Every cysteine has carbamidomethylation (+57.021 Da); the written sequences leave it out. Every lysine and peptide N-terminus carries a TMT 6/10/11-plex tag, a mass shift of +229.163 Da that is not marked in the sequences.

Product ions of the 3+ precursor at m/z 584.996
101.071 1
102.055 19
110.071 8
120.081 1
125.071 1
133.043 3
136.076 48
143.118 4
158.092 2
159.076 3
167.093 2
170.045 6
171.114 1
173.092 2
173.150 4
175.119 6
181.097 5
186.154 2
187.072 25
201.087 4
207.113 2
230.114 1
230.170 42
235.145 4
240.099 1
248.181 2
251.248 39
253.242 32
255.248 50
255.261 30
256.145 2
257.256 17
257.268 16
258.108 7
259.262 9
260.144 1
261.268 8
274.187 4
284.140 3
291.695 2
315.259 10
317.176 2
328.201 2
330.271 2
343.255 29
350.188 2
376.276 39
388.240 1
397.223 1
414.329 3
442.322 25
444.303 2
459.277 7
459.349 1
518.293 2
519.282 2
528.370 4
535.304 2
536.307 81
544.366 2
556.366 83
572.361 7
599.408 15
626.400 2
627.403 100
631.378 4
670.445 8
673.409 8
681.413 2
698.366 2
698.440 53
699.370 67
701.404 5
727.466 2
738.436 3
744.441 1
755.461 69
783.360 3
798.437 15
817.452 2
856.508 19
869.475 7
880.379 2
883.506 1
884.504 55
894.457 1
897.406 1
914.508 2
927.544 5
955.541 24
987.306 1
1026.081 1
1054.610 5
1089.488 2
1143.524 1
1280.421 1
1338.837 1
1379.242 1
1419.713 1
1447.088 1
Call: LVNAAGEAVYCK (very strong, 99%)
Modifications: only the fixed ones
Elemental formula: C72[13C]8H131N17[15N]2O22S
Calculated mass: 1751.9646 Da
Bonds covered: 11 of 11
Source protein: Catalase (A0A3Q2EEA2)
Location: 222-233
Organism: Cyprinodon variegatus
Observed mass: 1751.966 Da
Peak annotations:
376.276 y1
536.307 y2
699.370 y3
350.188 y3^2+
798.437 y4
869.475 y5
343.255 b1
442.322 b2
556.366 b3
627.403 b4
698.440 b5
755.461 b6
884.504 b7
955.541 b8
1054.610 b9
519.282 y2-NH3
260.144 y2-NH3^2+
681.413 b5-NH3
738.436 b6-NH3
315.259 a1
414.329 a2
528.370 a3
599.408 a4
670.445 a5
727.466 a6
856.508 a7
927.544 a8
143.118 AV-CO internal
159.076 GE-CO internal
171.114 AV internal
173.092 EA-CO internal
187.072 GE internal
201.087 EA internal
240.099 AGE-H2O internal
258.108 AGE internal
102.055 imm. E
133.043 imm. C(cam)
136.076 imm. Y
230.170 whole tag
Probably mixed in: LTQEHPWLLTER, 3+, precursor 584.66. Ions: y1 175.119, b2 444.303, y4 518.293, b3 572.361, y5 631.378, b4 701.404, y6 817.452, y7 914.508

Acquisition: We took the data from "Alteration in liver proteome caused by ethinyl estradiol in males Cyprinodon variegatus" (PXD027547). Taxonomy: Cyprinodon variegatus. Protein digestion was performed with trypsin. Instrument used: LTQ Orbitrap Elite.